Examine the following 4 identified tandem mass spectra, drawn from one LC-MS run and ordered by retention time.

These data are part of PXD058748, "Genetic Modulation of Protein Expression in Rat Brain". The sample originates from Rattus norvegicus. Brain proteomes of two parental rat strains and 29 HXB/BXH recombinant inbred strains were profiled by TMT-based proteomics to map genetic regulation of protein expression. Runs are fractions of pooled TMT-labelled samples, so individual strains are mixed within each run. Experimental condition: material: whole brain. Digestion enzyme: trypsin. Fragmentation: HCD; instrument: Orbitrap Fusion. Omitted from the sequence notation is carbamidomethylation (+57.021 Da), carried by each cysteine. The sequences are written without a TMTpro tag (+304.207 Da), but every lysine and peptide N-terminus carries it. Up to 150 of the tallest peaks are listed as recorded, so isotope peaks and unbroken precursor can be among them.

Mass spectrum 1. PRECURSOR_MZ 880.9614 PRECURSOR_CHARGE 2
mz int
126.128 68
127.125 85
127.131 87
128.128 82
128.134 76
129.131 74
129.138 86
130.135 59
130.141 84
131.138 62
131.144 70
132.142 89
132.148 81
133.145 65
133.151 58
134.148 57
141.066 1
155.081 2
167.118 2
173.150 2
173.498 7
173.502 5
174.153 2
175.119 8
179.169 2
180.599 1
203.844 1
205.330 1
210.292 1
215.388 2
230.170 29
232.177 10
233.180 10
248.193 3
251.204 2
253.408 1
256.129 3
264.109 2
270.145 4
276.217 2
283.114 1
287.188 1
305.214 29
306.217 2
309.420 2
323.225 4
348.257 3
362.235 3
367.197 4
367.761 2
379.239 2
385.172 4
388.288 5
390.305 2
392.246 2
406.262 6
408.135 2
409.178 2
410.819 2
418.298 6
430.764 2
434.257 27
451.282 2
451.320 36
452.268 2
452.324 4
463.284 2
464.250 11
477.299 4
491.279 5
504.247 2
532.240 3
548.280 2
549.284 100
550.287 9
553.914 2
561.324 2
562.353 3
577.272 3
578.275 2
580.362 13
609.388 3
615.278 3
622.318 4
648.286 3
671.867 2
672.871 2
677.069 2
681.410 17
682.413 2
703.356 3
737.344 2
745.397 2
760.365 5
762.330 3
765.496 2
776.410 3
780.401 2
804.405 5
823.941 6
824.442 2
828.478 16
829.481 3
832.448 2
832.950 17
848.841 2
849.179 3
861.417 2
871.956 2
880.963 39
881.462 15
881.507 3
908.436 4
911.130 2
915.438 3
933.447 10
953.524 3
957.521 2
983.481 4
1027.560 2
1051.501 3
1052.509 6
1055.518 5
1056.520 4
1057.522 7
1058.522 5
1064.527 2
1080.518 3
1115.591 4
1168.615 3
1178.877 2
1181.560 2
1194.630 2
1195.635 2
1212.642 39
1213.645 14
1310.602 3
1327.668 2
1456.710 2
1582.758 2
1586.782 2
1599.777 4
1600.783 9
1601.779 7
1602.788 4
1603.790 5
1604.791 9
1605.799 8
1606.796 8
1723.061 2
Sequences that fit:
- EDPGTEFTEK | 0.99
Calculated mass: 1759.9125 Da
Neutral mass: 1759.908 Da
Order not shown by the fragments: none
Assignments: 451.320 is y1, 580.362 is y2, 681.410 is y3, 828.478 is y4, 957.521 is y5, 1115.591 is y7, 1212.642 is y8, 1327.668 is y9, 434.257 is b1, 549.284 is b2, 703.356 is b4, 804.405 is b5, 933.447 is b6, 1080.518 is b7, 1181.560 is b8, 1310.602 is b9, 562.353 is y2-H2O, 1194.630 is y8-H2O, 915.438 is b6-H2O, 406.262 is a1, 776.410 is a5, 871.956 is prec-H2O++, 880.963 is prec++, 155.081 is int PG, 256.129 is int PGT, 385.172 is int PGTE, 532.240 is int PGTEF, 305.214 is cleaved tag, 126.128 is reporter, 127.125 is reporter, 127.131 is reporter, 128.128 is reporter, 128.134 is reporter, 129.131 is reporter, 129.138 is reporter, 130.135 is reporter, 130.141 is reporter, 131.138 is reporter, 131.144 is reporter, 132.142 is reporter, 132.148 is reporter, 133.145 is reporter, 133.151 is reporter, 134.148 is reporter, 306.217 is cleaved tag isotope, 452.324 is y1 isotope, 550.287 is b2 isotope, 682.413 is y3 isotope, 829.481 is y4 isotope, 881.462 is prec++ isotope, 1195.635 is y8-H2O isotope, 1213.645 is y8 isotope

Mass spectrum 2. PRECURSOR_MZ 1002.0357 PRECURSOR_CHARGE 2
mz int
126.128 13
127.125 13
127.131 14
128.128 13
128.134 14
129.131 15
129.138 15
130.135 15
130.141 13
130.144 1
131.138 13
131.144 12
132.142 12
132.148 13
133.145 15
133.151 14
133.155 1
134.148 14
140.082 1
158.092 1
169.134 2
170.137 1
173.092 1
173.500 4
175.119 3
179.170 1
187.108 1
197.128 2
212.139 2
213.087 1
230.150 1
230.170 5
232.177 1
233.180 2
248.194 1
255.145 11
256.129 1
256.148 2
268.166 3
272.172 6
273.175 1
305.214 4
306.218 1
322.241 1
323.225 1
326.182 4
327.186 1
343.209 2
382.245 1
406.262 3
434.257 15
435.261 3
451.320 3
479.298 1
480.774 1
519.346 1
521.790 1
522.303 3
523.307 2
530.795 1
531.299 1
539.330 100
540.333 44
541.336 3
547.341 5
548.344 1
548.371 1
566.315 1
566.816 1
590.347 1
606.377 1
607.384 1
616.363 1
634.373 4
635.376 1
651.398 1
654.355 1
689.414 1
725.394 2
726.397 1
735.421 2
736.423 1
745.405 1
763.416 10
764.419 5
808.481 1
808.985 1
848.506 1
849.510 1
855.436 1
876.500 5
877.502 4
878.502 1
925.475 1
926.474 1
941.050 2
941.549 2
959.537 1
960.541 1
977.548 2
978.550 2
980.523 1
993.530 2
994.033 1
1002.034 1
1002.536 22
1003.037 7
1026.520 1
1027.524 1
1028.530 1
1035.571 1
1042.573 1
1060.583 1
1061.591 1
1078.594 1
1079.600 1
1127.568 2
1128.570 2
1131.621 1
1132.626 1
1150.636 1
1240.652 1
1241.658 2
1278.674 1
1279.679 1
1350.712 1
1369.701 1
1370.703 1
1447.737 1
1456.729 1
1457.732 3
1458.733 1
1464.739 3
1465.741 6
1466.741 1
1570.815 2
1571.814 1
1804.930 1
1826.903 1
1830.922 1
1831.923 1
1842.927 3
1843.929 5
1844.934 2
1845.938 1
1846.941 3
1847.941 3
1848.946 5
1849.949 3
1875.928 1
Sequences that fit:
- ELSEITTAEADPVAPR | 0.99
Calculated mass: 2002.0543 Da
Neutral mass: 2002.057 Da
Order not shown by the fragments: A8-E9, P12-V13
Assignments: 175.119 is y1, 272.172 is y2, 343.209 is y3, 539.330 is y5, 654.355 is y6, 725.394 is y7, 925.475 is y9, 1026.520 is y10, 1127.568 is y11, 1240.652 is y12, 1369.701 is y13, 1456.729 is y14, 434.257 is b1, 547.341 is b2, 634.373 is b3, 763.416 is b4, 876.500 is b5, 977.548 is b6, 1078.594 is b7, 1278.674 is b9, 1464.739 is b11, 158.092 is y1-NH3, 255.145 is y2-NH3, 326.182 is y3-NH3, 522.303 is y5-NH3, 616.363 is b3-H2O, 745.405 is b4-H2O, 959.537 is b6-H2O, 1060.583 is b7-H2O, 1131.621 is b8-H2O, 406.262 is a1, 519.346 is a2, 606.377 is a3, 735.421 is a4, 848.506 is a5, 993.530 is prec-NH3++, 1002.034 is prec++, 169.134 is int PV-CO, 173.092 is int TA, 197.128 is int PV, 213.087 is int DP, 268.166 is int PVA, 305.214 is cleaved tag, 126.128 is reporter, 127.125 is reporter, 127.131 is reporter, 128.128 is reporter, 128.134 is reporter, 129.131 is reporter, 129.138 is reporter, 130.135 is reporter, 130.141 is reporter, 130.144 is reporter, 131.138 is reporter, 131.144 is reporter, 132.142 is reporter, 132.148 is reporter, 133.145 is reporter, 133.151 is reporter, 133.155 is reporter, 134.148 is reporter, 170.137 is int PV-CO isotope, 256.148 is y2-NH3 isotope, 273.175 is y2 isotope, 306.218 is cleaved tag isotope, 327.186 is y3-NH3 isotope, 435.261 is b1 isotope, 523.307 is y5-NH3 isotope, 540.333 is y5 isotope, 541.336 is y5 2nd isotope, 548.344 is b2 isotope, 635.376 is b3 isotope, 726.397 is y7 isotope, 736.423 is a4 isotope, 764.419 is b4 isotope, 849.510 is a5 isotope, 877.502 is b5 isotope, 878.502 is b5 2nd isotope, 926.474 is y9 isotope, 960.541 is b6-H2O isotope, 978.550 is b6 isotope, 994.033 is prec-NH3++ isotope, 1027.524 is y10 isotope, 1028.530 is y10 2nd isotope, 1061.591 is b7-H2O isotope, 1079.600 is b7 isotope, 1128.570 is y11 isotope, 1132.626 is b8-H2O isotope

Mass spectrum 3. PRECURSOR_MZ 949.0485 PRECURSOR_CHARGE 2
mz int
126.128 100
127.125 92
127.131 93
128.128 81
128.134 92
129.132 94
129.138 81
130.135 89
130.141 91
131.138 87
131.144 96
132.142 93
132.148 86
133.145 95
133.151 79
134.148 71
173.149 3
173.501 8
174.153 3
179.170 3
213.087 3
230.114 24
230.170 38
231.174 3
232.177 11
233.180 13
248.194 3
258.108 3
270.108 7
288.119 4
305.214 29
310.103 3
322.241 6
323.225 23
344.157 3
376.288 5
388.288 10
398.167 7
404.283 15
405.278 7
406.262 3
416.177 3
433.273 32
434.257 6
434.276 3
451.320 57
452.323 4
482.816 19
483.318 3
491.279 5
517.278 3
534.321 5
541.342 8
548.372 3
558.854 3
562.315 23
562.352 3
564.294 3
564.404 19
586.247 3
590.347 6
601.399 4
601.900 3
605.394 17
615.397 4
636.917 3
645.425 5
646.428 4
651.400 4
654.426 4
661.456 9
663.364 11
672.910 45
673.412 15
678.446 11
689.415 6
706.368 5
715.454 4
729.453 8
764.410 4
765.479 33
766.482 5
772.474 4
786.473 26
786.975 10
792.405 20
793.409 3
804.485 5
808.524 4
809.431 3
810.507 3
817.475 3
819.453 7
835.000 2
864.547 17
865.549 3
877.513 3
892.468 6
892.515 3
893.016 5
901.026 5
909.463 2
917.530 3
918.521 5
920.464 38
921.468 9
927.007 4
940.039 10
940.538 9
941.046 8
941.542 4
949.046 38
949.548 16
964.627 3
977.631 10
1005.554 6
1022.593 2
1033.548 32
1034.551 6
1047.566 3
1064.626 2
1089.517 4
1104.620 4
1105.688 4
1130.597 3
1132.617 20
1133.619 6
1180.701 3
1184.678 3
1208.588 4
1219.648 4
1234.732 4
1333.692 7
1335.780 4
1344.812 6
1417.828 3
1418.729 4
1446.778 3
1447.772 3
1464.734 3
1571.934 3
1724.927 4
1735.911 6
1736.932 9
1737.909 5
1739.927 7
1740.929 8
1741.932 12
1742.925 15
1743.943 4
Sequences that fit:
- QETEQLVSNLK | 0.99
Calculated mass: 1896.0813 Da
Neutral mass: 1896.082 Da
Order not shown by the fragments: none
Assignments: 451.320 is y1, 564.404 is y2, 678.446 is y3, 765.479 is y4, 864.547 is y5, 977.631 is y6, 1105.688 is y7, 1234.732 is y8, 1335.780 is y9, 433.273 is b1, 562.315 is b2, 663.364 is b3, 792.405 is b4, 920.464 is b5, 1033.548 is b6, 1132.617 is b7, 1219.648 is b8, 1333.692 is b9, 1446.778 is b10, 405.278 is a1, 534.321 is a2, 764.410 is a4, 892.468 is a5, 1005.554 is a6, 1104.620 is a7, 940.039 is prec-H2O++, 949.046 is prec++, 305.214 is cleaved tag, 126.128 is reporter, 127.125 is reporter, 127.131 is reporter, 128.128 is reporter, 128.134 is reporter, 129.132 is reporter, 129.138 is reporter, 130.135 is reporter, 130.141 is reporter, 131.138 is reporter, 131.144 is reporter, 132.142 is reporter, 132.148 is reporter, 133.145 is reporter, 133.151 is reporter, 134.148 is reporter, 434.276 is b1 isotope, 452.323 is y1 isotope, 766.482 is y4 isotope, 793.409 is b4 isotope, 865.549 is y5 isotope, 921.468 is b5 isotope, 940.538 is prec-H2O++ isotope, 941.046 is prec-H2O++ 2nd isotope, 941.542 is prec-H2O++ 3rd isotope, 949.548 is prec++ isotope, 1034.551 is b6 isotope, 1133.619 is b7 isotope, 1447.772 is b10 isotope

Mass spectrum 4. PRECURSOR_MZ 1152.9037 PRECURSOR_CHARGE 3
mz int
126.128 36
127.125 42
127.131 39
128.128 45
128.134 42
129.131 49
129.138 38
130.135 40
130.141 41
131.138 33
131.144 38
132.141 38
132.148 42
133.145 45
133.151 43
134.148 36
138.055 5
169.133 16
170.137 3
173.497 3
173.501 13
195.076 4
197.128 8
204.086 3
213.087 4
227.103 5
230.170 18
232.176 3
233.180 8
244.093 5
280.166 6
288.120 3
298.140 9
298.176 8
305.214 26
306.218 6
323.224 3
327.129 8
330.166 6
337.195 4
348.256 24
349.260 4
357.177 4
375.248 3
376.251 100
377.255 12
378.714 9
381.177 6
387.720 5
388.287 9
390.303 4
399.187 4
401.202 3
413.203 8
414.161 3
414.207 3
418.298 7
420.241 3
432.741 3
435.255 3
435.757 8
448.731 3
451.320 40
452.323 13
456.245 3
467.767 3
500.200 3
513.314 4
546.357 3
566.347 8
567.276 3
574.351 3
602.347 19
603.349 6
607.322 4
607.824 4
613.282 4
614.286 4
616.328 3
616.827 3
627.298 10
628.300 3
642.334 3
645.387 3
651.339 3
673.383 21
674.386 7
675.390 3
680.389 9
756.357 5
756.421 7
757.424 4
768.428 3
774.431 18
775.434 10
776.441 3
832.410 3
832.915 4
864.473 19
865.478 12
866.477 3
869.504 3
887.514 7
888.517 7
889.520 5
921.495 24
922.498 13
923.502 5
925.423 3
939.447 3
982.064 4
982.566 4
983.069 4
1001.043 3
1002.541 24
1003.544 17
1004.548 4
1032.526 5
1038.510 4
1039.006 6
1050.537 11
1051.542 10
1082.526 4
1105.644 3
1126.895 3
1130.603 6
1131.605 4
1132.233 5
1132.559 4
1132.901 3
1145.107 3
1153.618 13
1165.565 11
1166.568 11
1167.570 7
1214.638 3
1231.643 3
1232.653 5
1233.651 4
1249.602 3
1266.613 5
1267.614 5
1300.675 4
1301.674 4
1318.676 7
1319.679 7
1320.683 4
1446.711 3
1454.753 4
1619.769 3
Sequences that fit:
- APEATLDQTSPVTDAEM[Oxidation]LTDEGPSNDK | 0.99
Calculated mass: 3455.6747 Da
Neutral mass: 3455.689 Da
Order not shown by the fragments: P2-E3, P11-L18, P23-S24
Assignments: 451.320 is y1, 566.347 is y2, 680.389 is y3, 864.473 is y5, 432.741 is y5++, 921.495 is y6, 1050.537 is y7, 1165.565 is y8, 1266.613 is y9, 376.251 is b1, 602.347 is b3, 673.383 is b4, 774.431 is b5, 887.514 is b6, 1002.541 is b7, 1130.603 is b8, 1231.643 is b9, 1318.676 is b10, 1032.526 is y7-H2O, 756.421 is b5-H2O, 869.504 is b6-H2O, 1300.675 is b10-H2O, 348.256 is a1, 574.351 is a3, 645.387 is a4, 169.133 is int PV-CO, 197.128 is int PV, 227.103 is int PE, 244.093 is int DQ, 280.166 is int PVT-H2O, 288.120 is int TDA, 298.140 is int PEA, 298.176 is int PVT, 330.166 is int TLD, 357.177 is int LDQ, 399.187 is int PEAT, 401.202 is int ATLD, 413.203 is int PVTD, 414.161 is int PSND, 613.282 is int PVTDAE, 627.298 is int PEATLD, 305.214 is cleaved tag, 126.128 is reporter, 127.125 is reporter, 127.131 is reporter, 128.128 is reporter, 128.134 is reporter, 129.131 is reporter, 129.138 is reporter, 130.135 is reporter, 130.141 is reporter, 131.138 is reporter, 131.144 is reporter, 132.141 is reporter, 132.148 is reporter, 133.145 is reporter, 133.151 is reporter, 134.148 is reporter, 170.137 is int PV-CO isotope, 306.218 is cleaved tag isotope, 349.260 is a1 isotope, 377.255 is b1 isotope, 414.207 is int PVTD isotope, 452.323 is y1 isotope, 603.349 is b3 isotope, 628.300 is int PEATLD isotope, 674.386 is b4 isotope, 675.390 is b4 2nd isotope, 757.424 is b5-H2O isotope, 775.434 is b5 isotope, 776.441 is b5 2nd isotope, 865.478 is y5 isotope, 866.477 is y5 2nd isotope, 888.517 is b6 isotope, 889.520 is b6 2nd isotope, 922.498 is y6 isotope, 923.502 is y6 2nd isotope, 1003.544 is b7 isotope, 1004.548 is b7 2nd isotope, 1051.542 is y7 isotope, 1131.605 is b8 isotope, 1166.568 is y8 isotope, 1167.570 is y8 2nd isotope, 1267.614 is y9 isotope, 1301.674 is b10-H2O isotope, 1319.679 is b10 isotope, 1320.683 is b10 2nd isotope